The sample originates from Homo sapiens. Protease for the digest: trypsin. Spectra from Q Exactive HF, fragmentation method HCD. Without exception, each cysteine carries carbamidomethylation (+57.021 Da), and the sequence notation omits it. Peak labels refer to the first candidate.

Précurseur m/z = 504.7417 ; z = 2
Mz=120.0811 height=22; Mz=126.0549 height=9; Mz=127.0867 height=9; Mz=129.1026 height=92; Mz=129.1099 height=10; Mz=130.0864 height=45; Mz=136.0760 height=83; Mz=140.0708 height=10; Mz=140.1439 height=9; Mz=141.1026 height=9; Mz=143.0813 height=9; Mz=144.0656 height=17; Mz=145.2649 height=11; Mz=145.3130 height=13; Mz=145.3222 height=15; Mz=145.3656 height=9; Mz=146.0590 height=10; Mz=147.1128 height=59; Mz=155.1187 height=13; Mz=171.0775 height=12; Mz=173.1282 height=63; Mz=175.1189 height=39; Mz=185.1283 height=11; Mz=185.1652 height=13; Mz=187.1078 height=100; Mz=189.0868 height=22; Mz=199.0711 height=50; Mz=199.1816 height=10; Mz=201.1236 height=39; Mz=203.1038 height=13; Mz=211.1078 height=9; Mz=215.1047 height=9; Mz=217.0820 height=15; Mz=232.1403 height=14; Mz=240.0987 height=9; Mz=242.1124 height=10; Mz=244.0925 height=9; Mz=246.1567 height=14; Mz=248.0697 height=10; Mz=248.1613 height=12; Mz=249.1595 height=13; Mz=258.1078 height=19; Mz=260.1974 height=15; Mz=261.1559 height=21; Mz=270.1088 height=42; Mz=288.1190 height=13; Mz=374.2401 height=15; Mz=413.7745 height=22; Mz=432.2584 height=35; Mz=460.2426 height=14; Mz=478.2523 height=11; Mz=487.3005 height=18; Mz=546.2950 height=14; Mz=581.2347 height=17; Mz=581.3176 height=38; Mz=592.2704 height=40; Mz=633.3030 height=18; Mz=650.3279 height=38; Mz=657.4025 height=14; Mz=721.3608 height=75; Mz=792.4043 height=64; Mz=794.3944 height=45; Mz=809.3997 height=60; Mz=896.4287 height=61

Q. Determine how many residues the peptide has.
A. 9 residues in total.

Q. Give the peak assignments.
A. 175.1189 y1; 232.1403 y2; 432.2584 y4; 650.3279 y5; 721.3608 y6; 792.4043 y7; 217.0820 b2; 288.1190 b3; 633.3030 y5-NH3; 199.0711 b2-H2O; 270.1088 b3-H2O; 189.0868 a2

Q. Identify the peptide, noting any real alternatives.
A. DTAAW[Dioxidation]TVGR 90%

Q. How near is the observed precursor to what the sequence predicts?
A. That is an error of +1.6 ppm, since the calculated m/z is 504.7409.

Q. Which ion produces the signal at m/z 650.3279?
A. The ion observed at m/z 650.3279 is y5. It represents the last 5 residues (WTVGR), charge 1+.

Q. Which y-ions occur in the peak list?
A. y1, y2, y4, y5, y6 and y7.